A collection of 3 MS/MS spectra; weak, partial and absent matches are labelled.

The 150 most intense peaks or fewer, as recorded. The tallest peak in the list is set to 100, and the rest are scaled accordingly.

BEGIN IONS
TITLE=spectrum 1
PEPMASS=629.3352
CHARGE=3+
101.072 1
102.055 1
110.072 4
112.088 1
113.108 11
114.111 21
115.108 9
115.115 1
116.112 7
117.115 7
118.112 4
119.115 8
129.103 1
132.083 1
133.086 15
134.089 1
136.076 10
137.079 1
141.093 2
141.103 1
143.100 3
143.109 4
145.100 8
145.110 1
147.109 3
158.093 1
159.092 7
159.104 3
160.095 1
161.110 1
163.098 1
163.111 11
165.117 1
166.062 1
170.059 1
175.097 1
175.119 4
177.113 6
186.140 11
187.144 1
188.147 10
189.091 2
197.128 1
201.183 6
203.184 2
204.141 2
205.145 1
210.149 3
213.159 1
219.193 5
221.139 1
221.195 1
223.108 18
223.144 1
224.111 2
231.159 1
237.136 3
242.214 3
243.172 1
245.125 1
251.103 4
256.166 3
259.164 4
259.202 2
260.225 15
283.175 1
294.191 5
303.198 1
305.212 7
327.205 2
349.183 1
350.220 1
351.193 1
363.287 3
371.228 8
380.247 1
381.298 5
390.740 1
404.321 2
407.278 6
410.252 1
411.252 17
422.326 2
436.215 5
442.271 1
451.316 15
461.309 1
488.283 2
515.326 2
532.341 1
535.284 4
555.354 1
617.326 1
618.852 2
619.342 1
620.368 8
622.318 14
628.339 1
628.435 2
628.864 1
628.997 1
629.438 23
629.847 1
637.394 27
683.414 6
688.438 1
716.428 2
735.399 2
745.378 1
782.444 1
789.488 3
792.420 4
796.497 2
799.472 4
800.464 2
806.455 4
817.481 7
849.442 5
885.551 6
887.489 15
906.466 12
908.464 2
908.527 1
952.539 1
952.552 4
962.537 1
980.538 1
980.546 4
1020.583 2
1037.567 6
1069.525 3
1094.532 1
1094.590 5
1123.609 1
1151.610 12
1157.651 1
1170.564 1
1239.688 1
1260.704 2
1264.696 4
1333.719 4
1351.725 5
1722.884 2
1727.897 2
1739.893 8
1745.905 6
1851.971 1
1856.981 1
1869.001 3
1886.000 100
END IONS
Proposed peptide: [+304.2054]-RAPSTYGGGLSVSSSR
Probability: 0.99
Ion assignments: Imm-R-NH3 = 112.09, tag reporter = 113.11, tag reporter = 114.11, tag reporter = 115.11, tag reporter = 115.12, tag reporter = 116.11, tag reporter = 117.12, tag reporter = 118.11, tag reporter = 119.12, Imm-Y = 136.08, Imm-Y isotope = 137.08, y1-NH3 = 158.09, y3++ = 175.10, y1 = 175.12, b1++ = 231.16, y2-NH3 = 245.13, whole tag = 305.21, y3 = 349.18, y4 = 436.22, b1 = 461.31, b2-NH3 = 515.33, y5 = 535.28, y6 = 622.32, a4 = 688.44, b4 = 716.43, y7 = 735.40, a5 = 789.49, y8 = 792.42, b5-H2O = 799.47, b5-NH3 = 800.46, b5 = 817.48, y9 = 849.44, y10 = 906.47, a6 = 952.55, b6-H2O = 962.54, b6 = 980.55, b7 = 1037.57, y11 = 1069.53, b8 = 1094.59, a9 = 1123.61, b9 = 1151.61, y12 = 1170.56, b10 = 1264.70, b11-H2O = 1333.72, b11 = 1351.73, prec = 1886.00

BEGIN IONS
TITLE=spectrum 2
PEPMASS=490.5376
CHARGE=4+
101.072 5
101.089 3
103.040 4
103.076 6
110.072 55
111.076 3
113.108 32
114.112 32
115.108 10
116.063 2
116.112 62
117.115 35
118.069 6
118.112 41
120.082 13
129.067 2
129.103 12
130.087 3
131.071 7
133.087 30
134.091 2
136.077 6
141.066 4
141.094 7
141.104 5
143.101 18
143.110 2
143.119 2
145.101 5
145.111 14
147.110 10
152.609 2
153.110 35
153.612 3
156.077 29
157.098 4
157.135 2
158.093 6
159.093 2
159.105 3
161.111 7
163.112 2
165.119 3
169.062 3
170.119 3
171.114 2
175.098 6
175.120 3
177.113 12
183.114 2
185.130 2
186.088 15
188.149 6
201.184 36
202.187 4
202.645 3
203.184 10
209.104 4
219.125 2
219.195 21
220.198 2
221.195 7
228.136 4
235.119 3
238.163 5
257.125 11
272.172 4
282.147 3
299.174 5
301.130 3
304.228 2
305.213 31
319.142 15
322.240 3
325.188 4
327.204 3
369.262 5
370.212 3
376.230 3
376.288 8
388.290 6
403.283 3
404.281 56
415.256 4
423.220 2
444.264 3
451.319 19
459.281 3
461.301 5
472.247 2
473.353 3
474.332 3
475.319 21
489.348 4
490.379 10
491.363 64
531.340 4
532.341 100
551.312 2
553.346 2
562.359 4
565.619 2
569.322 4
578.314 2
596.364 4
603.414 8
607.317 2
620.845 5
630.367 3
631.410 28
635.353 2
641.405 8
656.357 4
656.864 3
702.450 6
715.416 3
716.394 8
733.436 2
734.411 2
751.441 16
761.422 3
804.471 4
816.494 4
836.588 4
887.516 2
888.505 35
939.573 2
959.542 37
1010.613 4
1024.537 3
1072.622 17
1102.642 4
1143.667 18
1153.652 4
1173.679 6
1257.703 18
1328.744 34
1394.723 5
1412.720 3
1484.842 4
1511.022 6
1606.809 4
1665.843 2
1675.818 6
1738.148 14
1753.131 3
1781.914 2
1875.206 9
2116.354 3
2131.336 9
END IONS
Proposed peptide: [+304.2054]-VAGVANALAHK[+304.2054]YH
Probability: 0.99
Ion assignments: int AG-CO = 101.07, Imm-H = 110.07, Imm-H isotope = 111.08, tag reporter = 113.11, tag reporter = 114.11, tag reporter = 115.11, tag reporter = 116.11, tag reporter = 117.12, tag reporter = 118.11, int AG = 129.07, int GV-CO = 129.10, Imm-Y = 136.08, int VA-CO = 143.12, y1 = 156.08, int GV = 157.10, int AL-CO = 157.14, int AN-CO = 158.09, int VA = 171.11, int AL = 185.13, int AN = 186.09, int AH = 209.10, int AGV = 228.14, int ANA = 257.13, int NAL = 299.17, y2-H2O = 301.13, whole tag = 305.21, y2 = 319.14, int ANAL = 370.21, y3++ = 376.23, a1 = 376.29, b1 = 404.28, b2 = 475.32, b3 = 532.34, a4 = 603.41, y8-NH3++ = 620.85, b4 = 631.41, int AHK[+304.2054] = 641.41, y9-NH3++ = 656.36, y9-NH3++ isotope = 656.86, b5 = 702.45, y3-H2O = 733.44, y3-NH3 = 734.41, y3 = 751.44, int AHK[+304.2054]Y = 804.47, b6 = 816.49, b7 = 887.52, y4 = 888.51, y5 = 959.54, y6 = 1072.62, y7 = 1143.67, y8 = 1257.70, y9 = 1328.74, y11 = 1484.84

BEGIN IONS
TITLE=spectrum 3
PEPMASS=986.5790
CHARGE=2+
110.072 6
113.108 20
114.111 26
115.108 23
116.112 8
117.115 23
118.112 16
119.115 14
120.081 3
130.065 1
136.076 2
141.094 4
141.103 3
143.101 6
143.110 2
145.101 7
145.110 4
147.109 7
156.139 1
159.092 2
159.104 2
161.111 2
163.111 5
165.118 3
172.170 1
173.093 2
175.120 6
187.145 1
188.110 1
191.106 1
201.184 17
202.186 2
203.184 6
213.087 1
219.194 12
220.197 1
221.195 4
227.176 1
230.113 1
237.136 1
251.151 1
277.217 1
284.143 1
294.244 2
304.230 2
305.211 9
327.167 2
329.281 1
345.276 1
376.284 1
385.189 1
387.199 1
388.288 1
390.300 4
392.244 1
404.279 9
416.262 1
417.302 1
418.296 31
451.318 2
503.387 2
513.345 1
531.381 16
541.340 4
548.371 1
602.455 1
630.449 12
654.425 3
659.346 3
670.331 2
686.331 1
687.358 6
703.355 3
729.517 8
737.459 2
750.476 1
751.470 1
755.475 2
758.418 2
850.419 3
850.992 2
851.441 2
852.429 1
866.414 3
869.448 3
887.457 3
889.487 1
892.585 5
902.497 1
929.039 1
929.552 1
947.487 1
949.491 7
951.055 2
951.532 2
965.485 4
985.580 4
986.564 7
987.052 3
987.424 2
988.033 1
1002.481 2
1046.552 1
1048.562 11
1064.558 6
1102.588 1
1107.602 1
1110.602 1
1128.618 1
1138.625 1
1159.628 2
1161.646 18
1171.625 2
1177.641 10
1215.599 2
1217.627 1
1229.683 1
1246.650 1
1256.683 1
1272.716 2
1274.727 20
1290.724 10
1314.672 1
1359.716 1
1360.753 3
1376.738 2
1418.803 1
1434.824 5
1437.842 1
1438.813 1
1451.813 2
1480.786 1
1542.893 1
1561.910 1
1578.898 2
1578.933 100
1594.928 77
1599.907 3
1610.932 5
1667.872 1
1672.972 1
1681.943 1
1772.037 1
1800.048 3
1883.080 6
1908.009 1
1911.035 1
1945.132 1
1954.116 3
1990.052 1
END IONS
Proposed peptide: unknown

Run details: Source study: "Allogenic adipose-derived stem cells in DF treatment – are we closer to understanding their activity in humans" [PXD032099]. Biological source: Homo sapiens. Proteins were proteolysed with trypsin. The mass spectrometer used for acquisition was Q Exactive. Note that fragments of known charge are reported as if singly charged.